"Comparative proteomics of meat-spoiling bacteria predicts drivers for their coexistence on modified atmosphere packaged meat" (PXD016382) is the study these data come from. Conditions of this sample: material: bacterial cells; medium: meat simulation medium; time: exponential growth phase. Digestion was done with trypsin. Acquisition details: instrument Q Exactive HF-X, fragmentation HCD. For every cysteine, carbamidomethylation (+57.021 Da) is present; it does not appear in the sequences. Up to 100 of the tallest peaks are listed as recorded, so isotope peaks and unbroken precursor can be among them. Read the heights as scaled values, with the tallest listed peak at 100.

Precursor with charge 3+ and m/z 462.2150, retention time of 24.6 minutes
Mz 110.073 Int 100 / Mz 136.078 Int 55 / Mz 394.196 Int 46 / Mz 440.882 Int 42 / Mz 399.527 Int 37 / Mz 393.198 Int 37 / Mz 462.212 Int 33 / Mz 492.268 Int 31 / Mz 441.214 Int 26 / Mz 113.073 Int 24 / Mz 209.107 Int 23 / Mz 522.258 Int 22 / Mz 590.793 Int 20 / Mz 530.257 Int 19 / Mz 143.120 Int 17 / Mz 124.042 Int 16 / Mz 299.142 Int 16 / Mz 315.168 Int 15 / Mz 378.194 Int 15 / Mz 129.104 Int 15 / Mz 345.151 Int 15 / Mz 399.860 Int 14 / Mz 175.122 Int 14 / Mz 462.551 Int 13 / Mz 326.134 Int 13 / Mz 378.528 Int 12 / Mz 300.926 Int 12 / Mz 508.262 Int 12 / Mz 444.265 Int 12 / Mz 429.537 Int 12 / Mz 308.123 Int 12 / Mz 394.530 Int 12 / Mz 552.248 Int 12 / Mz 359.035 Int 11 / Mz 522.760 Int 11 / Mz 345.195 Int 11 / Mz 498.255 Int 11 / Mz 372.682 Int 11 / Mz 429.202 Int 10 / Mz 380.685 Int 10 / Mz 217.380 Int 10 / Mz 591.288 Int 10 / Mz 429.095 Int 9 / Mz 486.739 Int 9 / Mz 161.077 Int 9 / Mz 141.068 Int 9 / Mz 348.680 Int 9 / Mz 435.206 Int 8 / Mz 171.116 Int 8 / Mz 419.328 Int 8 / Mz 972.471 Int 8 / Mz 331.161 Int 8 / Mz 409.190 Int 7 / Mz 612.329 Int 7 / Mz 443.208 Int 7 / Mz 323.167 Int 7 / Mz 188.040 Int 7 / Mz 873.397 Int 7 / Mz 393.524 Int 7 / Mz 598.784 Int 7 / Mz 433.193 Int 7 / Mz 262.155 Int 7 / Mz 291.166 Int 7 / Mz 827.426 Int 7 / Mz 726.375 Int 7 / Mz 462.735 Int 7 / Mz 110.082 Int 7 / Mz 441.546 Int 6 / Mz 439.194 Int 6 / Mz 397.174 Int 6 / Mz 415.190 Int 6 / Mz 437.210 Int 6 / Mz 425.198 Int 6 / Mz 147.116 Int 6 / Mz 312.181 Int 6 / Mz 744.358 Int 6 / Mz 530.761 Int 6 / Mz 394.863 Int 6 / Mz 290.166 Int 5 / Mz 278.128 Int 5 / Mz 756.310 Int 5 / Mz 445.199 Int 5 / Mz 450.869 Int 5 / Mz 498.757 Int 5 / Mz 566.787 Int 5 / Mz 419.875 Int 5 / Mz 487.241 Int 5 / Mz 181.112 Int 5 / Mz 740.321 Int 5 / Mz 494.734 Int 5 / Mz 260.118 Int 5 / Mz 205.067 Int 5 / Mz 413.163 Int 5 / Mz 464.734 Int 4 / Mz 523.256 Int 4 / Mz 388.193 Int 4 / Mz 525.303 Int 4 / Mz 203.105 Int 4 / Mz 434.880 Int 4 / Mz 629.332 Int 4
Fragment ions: 110.073 (Imm-H); 141.068 (b(2)-CH4SO); 175.122 (y(1)); 205.067 (b(2)); 262.155 (y(2)); 278.128 (b(3)-CH4SO); 315.168 (y(5)++); 372.682 (y(6)++); 393.198 (y(3)); 394.196 (y(10)+++); 394.530 (y(10)+++ M+1); 394.863 (y(10)+++ M+2); 413.163 (b(4)); 415.190 (int(AVED)); 440.882 (p-CH4SO+++); 441.214 (p-CH4SO+++ M+1); 441.546 (p-CH4SO+++ M+2); 443.208 (y(11)+++); 462.212 (p+++); 462.551 (p+++ M+1); 486.739 (y(8)++); 487.241 (y(8)++ M+1); 492.268 (y(4)); 522.258 (y(9)++); 522.760 (y(9)++ M+1); 590.793 (y(10)++); 629.332 (y(5)); 744.358 (y(6)); 756.310 (b(7)); 873.397 (y(7)); 972.471 (y(8))
Sequence: GM(+15.99)HAVEDHVMSR 0.99
Modified residues: oxidation on M2; Precursor mass error: +15.0 ppm; Intensity explained: 43%; Cleavages seen: 11 of 11; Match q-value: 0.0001; Source protein: HD domain-containing protein (ywfO, A0A1D2L269); Residues: 215-226; Order taken from the database: none